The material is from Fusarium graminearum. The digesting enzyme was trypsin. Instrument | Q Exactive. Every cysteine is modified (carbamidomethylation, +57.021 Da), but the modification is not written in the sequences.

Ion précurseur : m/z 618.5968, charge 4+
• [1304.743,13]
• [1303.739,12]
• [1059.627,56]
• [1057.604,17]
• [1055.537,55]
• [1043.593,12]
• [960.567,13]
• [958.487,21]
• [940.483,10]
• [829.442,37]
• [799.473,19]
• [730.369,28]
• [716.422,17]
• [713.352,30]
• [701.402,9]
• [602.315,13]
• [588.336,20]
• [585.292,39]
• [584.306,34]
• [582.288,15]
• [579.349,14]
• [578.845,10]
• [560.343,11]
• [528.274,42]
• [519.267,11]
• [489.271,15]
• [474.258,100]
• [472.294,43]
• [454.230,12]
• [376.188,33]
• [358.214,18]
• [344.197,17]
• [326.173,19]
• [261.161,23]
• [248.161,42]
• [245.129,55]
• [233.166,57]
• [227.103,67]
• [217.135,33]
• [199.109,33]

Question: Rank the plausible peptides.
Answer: FLDLVKPFVPFLPEVQQPETK
Estimated confidence: 0.99

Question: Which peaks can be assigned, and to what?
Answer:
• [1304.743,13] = b11 13C
• [1303.739,12] = b11
• [1059.627,56] = b9
• [1057.604,17] = unassigned
• [1055.537,55] = y9
• [1043.593,12] = unassigned
• [960.567,13] = b8
• [958.487,21] = y8
• [940.483,10] = y8-H2O
• [829.442,37] = y7
• [799.473,19] = unassigned
• [730.369,28] = y6
• [716.422,17] = unassigned
• [713.352,30] = y6-NH3
• [701.402,9] = int(PFVPFL)
• [602.315,13] = y5
• [588.336,20] = b5
• [585.292,39] = y5-NH3
• [584.306,34] = y5-H2O
• [582.288,15] = int(PEVQQ)
• [579.349,14] = b10 2+ 13C
• [578.845,10] = b10 2+
• [560.343,11] = a5
• [528.274,42] = y9 2+
• [519.267,11] = y9-H2O 2+
• [489.271,15] = b4
• [474.258,100] = y4
• [472.294,43] = int(VKPF)
• [454.230,12] = int(PEVQ)
• [376.188,33] = b3
• [358.214,18] = int(PFL)
• [344.197,17] = int(PFV)
• [326.173,19] = int(PEV)
• [261.161,23] = b2
• [248.161,42] = y2
• [245.129,55] = int(PF)
• [233.166,57] = a2
• [227.103,67] = int(PE)
• [217.135,33] = int(PF-CO)
• [199.109,33] = int(PE-CO)

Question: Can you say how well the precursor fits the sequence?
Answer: By calculation the m/z is 618.5951, which means an error of +2.8 ppm.

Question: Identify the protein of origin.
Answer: Translocon Sec61/SecY plug domain-containing protein (FUG_LOCUS237212, A0A2H3GR16, Gibberella zeae), residues 6 to 26.

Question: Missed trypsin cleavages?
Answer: No.